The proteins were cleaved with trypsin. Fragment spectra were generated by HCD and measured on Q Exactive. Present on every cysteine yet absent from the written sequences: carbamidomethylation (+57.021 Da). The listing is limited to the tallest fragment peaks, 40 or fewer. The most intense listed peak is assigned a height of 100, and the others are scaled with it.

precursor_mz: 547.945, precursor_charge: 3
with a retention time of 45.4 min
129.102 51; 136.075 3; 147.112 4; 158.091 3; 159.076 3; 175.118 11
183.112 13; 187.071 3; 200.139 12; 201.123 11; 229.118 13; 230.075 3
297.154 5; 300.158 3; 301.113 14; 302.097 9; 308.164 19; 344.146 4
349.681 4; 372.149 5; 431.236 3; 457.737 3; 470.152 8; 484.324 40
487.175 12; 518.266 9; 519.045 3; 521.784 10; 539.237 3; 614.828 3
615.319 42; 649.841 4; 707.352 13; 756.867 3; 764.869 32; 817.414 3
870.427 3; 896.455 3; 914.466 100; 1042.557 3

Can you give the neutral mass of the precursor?
From (m/z − 1.00728) × 3 we get 1640.813 Da.

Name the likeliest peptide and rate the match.
IN(+0.98)DANAKPTTPSQQR
Reliability: very strong
Other candidates: none in contention

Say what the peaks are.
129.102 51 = unknown; 136.075 3 = unknown; 147.112 4 = unknown; 158.091 3 = y1-NH3; 159.076 3 = int DA-CO; 175.118 11 = y1
183.112 13 = unknown; 187.071 3 = int DA; 200.139 12 = int AK; 201.123 11 = a2; 229.118 13 = b2; 230.075 3 = unknown
297.154 5 = unknown; 300.158 3 = unknown; 301.113 14 = int DAN; 302.097 9 = int N(+0.98)DA; 308.164 19 = y5(2+); 344.146 4 = b3
349.681 4 = y6-H2O(2+); 372.149 5 = int DANA; 431.236 3 = y3; 457.737 3 = y8(2+); 470.152 8 = unknown; 484.324 40 = unknown
487.175 12 = unknown; 518.266 9 = y4; 519.045 3 = unknown; 521.784 10 = y9(2+); 539.237 3 = unknown; 614.828 3 = unknown
615.319 42 = y5; 649.841 4 = y12(2+); 707.352 13 = y13(2+); 756.867 3 = unknown; 764.869 32 = y14(2+); 817.414 3 = y7
870.427 3 = unknown; 896.455 3 = y8-H2O; 914.466 100 = y8; 1042.557 3 = y9

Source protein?
RRM domain-containing protein (TRIADDRAFT_57615, B3RZY1, Trichoplax adhaerens), residues 404 to 418.

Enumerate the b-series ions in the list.
b2 and b3.

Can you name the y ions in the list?
y1, y3, y4, y5, y7, y8, y9, y12, y13 and y14.